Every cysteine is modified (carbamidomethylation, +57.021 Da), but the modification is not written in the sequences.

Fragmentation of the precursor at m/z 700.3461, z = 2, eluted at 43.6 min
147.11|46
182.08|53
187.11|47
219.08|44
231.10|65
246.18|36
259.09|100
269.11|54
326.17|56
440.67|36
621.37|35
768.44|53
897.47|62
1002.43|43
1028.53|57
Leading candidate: EEIMEFVDFLK
Probability: 99%
Modified residues: none
Chemical formula: C65H98N12O20S
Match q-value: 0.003
Observed mass: 1398.678 Da
Peak labels:
| m/z | ion |
|---|---|
| 147.11 | y1 |
| 621.37 | y5 |
| 768.44 | y6 |
| 897.47 | y7 |
| 259.09 | b2 |
| 231.10 | a2 |

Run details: Sample conditions: organism: Plasmodium falciparum; strain: NF54; extract: streptavidin pull-down of biotinylated proteins; method: nanoLC-MS/MS Orbitrap Exploris 480 DDA positive mode. Protein digestion was performed with trypsin. The data were collected using HCD fragmentation.